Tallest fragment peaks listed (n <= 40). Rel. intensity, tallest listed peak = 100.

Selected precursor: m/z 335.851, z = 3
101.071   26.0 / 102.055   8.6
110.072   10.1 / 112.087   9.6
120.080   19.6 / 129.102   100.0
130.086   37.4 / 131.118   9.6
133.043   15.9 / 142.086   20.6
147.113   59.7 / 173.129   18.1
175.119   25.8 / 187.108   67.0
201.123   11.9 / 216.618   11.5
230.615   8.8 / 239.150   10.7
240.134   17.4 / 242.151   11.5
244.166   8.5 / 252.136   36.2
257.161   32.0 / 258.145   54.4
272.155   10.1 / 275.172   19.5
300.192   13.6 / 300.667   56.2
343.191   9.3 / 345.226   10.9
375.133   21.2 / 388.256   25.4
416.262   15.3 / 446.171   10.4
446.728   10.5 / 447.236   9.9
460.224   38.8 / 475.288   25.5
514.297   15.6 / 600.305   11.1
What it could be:
  LK(cm)C(cam)ASLQK (75%)
Ion assignments: y_1-H2O (129.102); y_1 (147.113); y_2-NH3 (258.145); b_3 (460.224); y_1-NH3 (130.086); y_2-H2O (257.161); Imm-Q (101.071); y_4 (475.288); y_3 (388.256); b_2-NH3++ (142.086); y_2 (275.172); Imm-C(cam) (133.043); b_2 (300.192); y_7++ (446.728); b_3++ (230.615)

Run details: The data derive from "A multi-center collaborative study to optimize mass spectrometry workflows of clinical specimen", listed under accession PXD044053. This sample is of Homo sapiens origin. Protease: trypsin. Precursor fragmentation: HCD.